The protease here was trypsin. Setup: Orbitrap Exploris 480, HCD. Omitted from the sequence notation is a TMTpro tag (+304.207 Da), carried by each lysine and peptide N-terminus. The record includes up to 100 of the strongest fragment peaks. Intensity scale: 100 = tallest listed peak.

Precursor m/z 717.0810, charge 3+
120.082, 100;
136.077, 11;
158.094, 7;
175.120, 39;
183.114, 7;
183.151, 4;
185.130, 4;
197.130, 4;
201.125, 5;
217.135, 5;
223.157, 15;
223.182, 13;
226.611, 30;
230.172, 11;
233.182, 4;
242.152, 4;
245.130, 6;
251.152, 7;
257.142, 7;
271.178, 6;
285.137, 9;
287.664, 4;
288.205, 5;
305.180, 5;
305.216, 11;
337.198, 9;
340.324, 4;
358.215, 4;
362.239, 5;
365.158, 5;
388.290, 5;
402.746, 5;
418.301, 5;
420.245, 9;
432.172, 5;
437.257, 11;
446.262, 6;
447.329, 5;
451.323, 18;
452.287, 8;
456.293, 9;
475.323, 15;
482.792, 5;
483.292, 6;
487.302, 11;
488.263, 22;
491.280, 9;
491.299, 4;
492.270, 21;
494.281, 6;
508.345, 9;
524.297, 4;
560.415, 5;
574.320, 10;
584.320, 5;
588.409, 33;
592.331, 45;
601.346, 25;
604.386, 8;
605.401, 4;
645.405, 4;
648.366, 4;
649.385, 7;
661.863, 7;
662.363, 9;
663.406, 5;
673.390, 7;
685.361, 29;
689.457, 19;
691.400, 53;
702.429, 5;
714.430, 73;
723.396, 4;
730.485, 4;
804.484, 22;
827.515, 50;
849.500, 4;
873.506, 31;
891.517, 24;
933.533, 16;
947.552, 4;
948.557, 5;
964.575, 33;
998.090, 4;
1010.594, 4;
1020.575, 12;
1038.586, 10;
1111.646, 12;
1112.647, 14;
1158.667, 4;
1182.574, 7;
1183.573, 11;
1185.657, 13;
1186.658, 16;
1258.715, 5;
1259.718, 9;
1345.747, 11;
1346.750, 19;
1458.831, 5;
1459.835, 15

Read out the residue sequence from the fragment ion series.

The precursor, m/z 717.0810 with charge state 3+, has neutral mass 2148.221 Da.

Series: y; read from: C-terminus; start: water plus a proton (19.018):
y1 175.120: +156.102 = R
y2 288.205: +113.085 = L/I
y ion 487.302: +199.097 = a gap that may be A + Q (this step gives no order)
y ion 601.346: +114.044 = N
y ion 714.430: +113.084 = L/I
y ion 827.515: +113.085 = L/I
y ion 964.575: +137.060 = H
y ion 1111.646: +147.071 = F
y ion 1258.715: +147.069 = F
y ion 1345.747: +87.032 = S
y ion 1458.831: +113.084 = L/I
What remains between the final y ion and the whole peptide (MH+)? 690.40 = unidentified residues

b ladder, starting at 1.007 for a proton, read from the N-terminus:
b1 420.245: +419.238 = D with the terminal +304.21
b2 491.280: +71.035 = A
b3 592.331: +101.051 = T
b4 691.400: +99.069 = V
b5 804.484: +113.084 = L/I
b6 891.517: +87.033 = S
b7 1038.586: +147.069 = F
b8 1185.657: +147.071 = F

Sequence with mass gaps: DATVLSFFHLLN(199.097 Da)LR. L stands for leucine or isoleucine, which have the same mass.

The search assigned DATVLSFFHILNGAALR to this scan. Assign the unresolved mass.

199.097 Da is GAA, whose residues add up to 199.096.
Calculated mass 2148.202 Da; observed 2148.221 Da.

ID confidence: 99%
Peak labels: immonium F (120.082), y1-NH3 (158.094), y1 (175.120), TV-H2O internal (183.114), AL internal (185.130), TV internal (201.125), HI-CO internal (223.157), HI internal (251.152), FH-CO internal (257.142), y2-NH3 (271.178), FH internal (285.137), y2 (288.205), intact tag (305.216), b1 (420.245), y9^2+ (482.792), y5 (487.302), b2 (491.280), b3-H2O (574.320), y6-NH3 (584.320), b3 (592.331), y6 (601.346), b9^2+ (661.863), b9^2+ isotope (662.363), a4 (663.406), b4-H2O (673.390), b4 (691.400), y7 (714.430), b5 (804.484), y8 (827.515), b6-H2O (873.506), b6 (891.517), y9-NH3 (947.552), y9 (964.575), a7 (1010.594), b7-H2O (1020.575), b7 (1038.586), y10 (1111.646), y10 isotope (1112.647), b8 (1185.657), b8 isotope (1186.658), y11 (1258.715), y12 (1345.747), y13 (1458.831)